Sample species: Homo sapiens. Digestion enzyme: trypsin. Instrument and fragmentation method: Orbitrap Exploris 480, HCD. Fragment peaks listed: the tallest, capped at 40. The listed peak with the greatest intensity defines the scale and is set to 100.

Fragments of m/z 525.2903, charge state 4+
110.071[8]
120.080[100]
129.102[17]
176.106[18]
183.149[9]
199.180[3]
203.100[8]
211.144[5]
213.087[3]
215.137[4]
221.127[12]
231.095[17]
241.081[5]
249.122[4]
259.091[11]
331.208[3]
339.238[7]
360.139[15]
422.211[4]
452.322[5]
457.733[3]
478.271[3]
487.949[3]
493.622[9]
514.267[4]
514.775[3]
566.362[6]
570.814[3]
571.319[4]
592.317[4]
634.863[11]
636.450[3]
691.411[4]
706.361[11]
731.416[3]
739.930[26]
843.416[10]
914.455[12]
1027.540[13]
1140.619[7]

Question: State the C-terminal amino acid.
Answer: Arginine, symbol R.

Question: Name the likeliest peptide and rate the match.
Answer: FTEEIPLKILAHNNFVGR [high]

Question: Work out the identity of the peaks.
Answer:
* 331.208 = y3
* 478.271 = y4
* 592.317 = y5
* 706.361 = y6
* 843.416 = y7
* 422.211 = y7²⁺
* 914.455 = y8
* 457.733 = y8²⁺
* 1027.540 = y9
* 514.267 = y9²⁺
* 1140.619 = y10
* 570.814 = y10²⁺
* 634.863 = y11²⁺
* 691.411 = y12²⁺
* 739.930 = y13²⁺
* 493.622 = y13³⁺
* 249.122 = b2
* 731.416 = y13-NH3²⁺
* 221.127 = a2
* 183.149 = int(IP-CO)
* 203.100 = int(TE-CO)
* 211.144 = int(IP)
* 213.087 = int(TE-H2O)
* 231.095 = int(TE)
* 241.081 = int(EE-H2O)
* 259.091 = int(EE)
* 339.238 = int(PLK)
* 360.139 = int(TEE)
* 452.322 = int(IPLK)
* 110.071 = H immonium
* 120.080 = F immonium
* 571.319 = y10²⁺ iso1